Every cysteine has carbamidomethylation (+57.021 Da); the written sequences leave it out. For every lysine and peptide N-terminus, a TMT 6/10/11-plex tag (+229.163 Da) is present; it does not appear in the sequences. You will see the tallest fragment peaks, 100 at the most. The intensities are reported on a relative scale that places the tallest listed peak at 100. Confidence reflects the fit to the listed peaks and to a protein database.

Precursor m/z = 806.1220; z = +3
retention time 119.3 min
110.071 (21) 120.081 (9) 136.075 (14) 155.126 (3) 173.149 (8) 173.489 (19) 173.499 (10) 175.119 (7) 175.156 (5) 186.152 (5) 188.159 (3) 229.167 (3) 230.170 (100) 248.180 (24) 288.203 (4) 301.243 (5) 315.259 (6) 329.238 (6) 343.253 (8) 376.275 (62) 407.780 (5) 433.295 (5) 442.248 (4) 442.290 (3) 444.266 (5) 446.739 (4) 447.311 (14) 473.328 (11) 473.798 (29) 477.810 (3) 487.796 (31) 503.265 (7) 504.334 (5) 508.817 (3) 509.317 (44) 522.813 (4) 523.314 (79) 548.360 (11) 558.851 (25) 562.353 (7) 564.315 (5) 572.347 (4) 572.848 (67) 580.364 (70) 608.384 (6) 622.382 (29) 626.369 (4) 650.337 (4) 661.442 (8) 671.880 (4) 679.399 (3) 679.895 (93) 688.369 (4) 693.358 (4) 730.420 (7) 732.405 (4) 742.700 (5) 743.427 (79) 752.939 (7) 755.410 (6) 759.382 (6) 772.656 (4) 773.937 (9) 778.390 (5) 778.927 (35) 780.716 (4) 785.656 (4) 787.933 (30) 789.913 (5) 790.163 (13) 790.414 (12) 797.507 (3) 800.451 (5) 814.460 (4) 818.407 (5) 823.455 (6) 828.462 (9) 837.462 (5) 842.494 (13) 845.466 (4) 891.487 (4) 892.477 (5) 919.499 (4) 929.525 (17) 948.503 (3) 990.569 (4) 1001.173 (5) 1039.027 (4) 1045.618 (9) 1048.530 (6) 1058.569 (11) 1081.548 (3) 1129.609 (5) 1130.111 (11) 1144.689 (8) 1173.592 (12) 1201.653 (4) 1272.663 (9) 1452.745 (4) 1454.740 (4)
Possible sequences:
* IKNCAVVDESVYGFK - 99%
Calculated monoisotopic mass: 2415.3441 Da
Precursor mass error: +0.0 ppm
Neutral mass: 2415.344 Da
Order not fixed by the main ion series: K2-N3, G13-F14
Matched peaks:
y1 376.275
y3 580.364
y4 743.427
y5 842.494
y6 929.525
y7 1058.569
y8 1173.592
y9 1272.663
b1 343.253
b3++ 407.780
b4++ 487.796
b5 1045.618
b5++ 523.314
b6 1144.689
b6++ 572.848
b7++ 622.382
b8++ 679.895
b10++ 787.933
b11++ 837.462
y3-H2O 562.353
b10-H2O++ 778.927
b11-H2O++ 828.462
a1 315.259
p-NH3+++ 800.451
F immonium 120.081
Y immonium 136.075
cleaved tag 230.170

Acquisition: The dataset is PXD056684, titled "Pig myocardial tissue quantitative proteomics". The biological source of the sample is Sus scrofa domesticus. Sample conditions: strain: Large White; material: myocardial tissue. Digestion: trypsin. Acquisition details: instrument Orbitrap Fusion, fragmentation HCD.